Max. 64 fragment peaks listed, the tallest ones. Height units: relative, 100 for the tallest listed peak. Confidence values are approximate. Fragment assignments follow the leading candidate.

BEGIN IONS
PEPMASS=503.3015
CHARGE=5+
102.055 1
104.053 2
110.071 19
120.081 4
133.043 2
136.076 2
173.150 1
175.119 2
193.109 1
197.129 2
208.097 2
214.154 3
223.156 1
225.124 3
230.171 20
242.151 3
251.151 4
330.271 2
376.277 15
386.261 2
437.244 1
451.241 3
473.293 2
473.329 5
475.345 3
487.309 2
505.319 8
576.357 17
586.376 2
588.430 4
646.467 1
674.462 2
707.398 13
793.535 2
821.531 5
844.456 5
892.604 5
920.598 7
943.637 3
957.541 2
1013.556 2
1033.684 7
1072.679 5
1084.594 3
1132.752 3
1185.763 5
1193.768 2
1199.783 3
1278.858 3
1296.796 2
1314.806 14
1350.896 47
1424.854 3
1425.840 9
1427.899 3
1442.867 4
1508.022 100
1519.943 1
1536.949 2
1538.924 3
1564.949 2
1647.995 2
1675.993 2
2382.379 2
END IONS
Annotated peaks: {"intact tag": 230.171, "H immonium": 110.071, "y3": 576.357, "y1": 376.277, "y4": 707.398, "y2": 505.319, "y5": 844.456, "b9-NH3": 1538.924, "internal K(+229.16)IK(+229.16)D": 943.637, "b2-NH3": 225.124, "b2": 242.151, "a2": 214.154, "y14-NH3": 2382.379, "y2-H2O": 487.309, "M immonium": 104.053, "y6": 957.541, "internal IK(+229.16)D": 586.376, "E immonium": 102.055}
Sequences that fit: {"LQELEK(+229.16)IK(+229.16)DLHMAEK(+229.16)": "99%"}
Mods: a TMT 6/10/11-plex tag on K6, a TMT 6/10/11-plex tag on K8 and a TMT 6/10/11-plex tag on K15
Formula: C104[13C]12H197N24[15N]3O31S
Backbone bonds with an ion: 7 of 14
Protein match: Golgin subfamily A member 4 (GOLGA4, Q13439)
Position in protein: 327-341
Species: Homo sapiens
Neutral mass: 2511.471 Da

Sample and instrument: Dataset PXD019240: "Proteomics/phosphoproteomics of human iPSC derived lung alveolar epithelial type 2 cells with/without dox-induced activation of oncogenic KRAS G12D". Sample organism: Homo sapiens. Sample details: strain: iPSC line with NKX2-1 GFP and SFTPC tdTomato reporters; material: iPSC-derived alveolar epithelial type 2 cells; genotype: doxycycline-inducible KRAS G12D in AAVS1; extract: whole proteome; tmt mix: doxycycline vs vehicle. The digesting enzyme was trypsin. Data acquired on Q Exactive HF-X. Where isotope peaks gave a fragment's charge, it was converted to its singly charged m/z.